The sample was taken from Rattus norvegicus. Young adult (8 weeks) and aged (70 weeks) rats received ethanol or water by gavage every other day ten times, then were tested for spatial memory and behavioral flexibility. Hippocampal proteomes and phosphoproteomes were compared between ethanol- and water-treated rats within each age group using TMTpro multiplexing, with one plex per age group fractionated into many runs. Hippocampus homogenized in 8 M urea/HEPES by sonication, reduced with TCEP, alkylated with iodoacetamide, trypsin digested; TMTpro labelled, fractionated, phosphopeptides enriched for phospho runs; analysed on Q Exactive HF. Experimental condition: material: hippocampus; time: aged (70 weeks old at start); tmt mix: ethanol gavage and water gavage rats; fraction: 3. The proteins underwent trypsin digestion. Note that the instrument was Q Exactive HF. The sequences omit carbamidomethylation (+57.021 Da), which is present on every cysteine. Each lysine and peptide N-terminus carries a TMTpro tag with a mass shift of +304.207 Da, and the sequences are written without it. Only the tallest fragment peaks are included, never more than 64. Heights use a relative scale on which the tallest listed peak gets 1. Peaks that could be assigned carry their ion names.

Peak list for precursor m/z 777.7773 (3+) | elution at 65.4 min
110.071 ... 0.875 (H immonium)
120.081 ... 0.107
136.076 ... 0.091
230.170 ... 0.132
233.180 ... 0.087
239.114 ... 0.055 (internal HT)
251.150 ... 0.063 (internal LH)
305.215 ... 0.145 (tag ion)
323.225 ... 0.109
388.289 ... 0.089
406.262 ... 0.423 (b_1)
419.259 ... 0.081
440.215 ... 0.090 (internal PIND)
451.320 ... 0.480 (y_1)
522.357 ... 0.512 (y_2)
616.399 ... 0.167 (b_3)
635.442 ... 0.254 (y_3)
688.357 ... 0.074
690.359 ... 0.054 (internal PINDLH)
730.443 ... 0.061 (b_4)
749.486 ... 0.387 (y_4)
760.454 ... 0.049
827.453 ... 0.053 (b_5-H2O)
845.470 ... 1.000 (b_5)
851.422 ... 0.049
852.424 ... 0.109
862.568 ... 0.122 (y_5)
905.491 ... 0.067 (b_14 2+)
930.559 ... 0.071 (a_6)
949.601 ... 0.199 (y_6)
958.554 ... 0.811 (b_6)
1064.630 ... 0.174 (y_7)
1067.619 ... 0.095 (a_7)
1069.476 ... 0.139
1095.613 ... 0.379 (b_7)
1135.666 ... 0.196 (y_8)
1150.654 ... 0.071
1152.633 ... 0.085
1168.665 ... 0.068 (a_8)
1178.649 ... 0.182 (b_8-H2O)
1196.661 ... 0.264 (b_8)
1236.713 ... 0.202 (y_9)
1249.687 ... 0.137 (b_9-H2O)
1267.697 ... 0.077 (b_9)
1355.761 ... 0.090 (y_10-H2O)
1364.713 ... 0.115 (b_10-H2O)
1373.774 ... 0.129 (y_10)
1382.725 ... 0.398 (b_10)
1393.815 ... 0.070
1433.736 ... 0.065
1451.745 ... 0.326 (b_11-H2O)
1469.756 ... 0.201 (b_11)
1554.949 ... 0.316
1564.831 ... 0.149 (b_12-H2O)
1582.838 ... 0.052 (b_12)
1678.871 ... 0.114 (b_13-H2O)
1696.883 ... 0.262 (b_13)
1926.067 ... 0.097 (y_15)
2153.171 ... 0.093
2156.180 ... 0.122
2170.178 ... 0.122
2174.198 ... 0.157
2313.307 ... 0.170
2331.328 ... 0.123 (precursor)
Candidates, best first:
1. TPINDLHTADSLNLAK, probability 0.99
Molecular formula: C90[13C]14H173N23[15N]4O32
Theoretical neutral mass: 2330.3091 Da
Precursor error: +0.4 ppm
Share of listed intensity explained: 80%
Bond coverage: 14 of 15
Taxon: Rattus norvegicus
Observed mass: 2330.310 Da